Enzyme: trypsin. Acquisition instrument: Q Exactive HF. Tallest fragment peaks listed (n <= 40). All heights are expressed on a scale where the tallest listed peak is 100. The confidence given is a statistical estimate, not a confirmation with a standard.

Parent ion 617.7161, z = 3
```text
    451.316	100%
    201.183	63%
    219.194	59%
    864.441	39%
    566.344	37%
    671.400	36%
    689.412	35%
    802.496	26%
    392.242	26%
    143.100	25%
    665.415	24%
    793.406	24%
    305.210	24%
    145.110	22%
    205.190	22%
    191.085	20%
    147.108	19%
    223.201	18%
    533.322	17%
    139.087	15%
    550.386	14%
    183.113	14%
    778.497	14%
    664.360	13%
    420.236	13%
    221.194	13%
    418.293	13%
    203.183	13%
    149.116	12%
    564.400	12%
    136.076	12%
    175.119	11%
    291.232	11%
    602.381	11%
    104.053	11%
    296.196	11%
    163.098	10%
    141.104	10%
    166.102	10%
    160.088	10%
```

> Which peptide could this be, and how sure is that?
* [iTRAQ8plex]-SPLSIVTALVDK[iTRAQ8plex]	0.99

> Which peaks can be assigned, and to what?
whole tag (305.210); b(1) (392.242); y(1) (451.316); y(2) (566.344); b(3) (602.381); y(3) (665.415); b(4)-H2O (671.400); b(4) (689.412); y(4) (778.497); b(5) (802.496)

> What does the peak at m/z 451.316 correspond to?
The peak at m/z 451.316 belongs to y(1), i.e. the last residue (K), charge 1+.